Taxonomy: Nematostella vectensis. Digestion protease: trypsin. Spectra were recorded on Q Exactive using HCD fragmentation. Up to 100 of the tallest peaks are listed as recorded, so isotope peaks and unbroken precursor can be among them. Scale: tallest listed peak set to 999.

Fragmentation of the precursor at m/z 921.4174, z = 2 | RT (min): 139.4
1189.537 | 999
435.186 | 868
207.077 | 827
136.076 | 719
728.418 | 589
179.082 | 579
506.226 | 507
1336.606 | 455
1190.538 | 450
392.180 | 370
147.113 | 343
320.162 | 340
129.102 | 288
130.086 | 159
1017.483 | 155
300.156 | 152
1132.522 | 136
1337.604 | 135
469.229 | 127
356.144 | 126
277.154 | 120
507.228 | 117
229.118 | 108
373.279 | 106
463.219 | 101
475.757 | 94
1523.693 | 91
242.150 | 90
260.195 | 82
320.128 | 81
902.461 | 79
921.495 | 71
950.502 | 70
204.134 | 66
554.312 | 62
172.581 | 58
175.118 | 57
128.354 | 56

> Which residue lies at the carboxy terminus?
Lysine, written K.

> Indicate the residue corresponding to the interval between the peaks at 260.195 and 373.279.
Peak-to-peak difference 113.084; matches leucine or isoleucine (L/I), residue mass 113.084.

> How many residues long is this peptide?
Residue count: 15.

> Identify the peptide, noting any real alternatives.
(+43.01)-YLDAFGDC(+57.02)EPEELIK 90%

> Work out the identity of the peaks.
y1 147.113, y2 260.195, y3 373.279, y6 728.418, y8 1017.483, y9 1132.522, y10 1189.537, y11 1336.606, b1 207.077, b2 320.162, b3 435.186, b4 506.226, y1-H2O 129.102, y1-NH3 130.086, a1 179.082, LD internal 229.118, LDA internal 300.156, EPE internal 356.144, PEEL internal 469.229, imm Y 136.076, b4 isotope 507.228, y10 isotope 1190.538, y11 isotope 1337.604

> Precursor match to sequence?
The m/z calculates to 921.4167, so the error is +0.7 ppm.

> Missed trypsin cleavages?
None were missed.

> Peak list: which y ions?
y1, y2, y3, y6, y8, y9, y10 and y11.

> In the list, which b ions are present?
b1, b2, b3 and b4.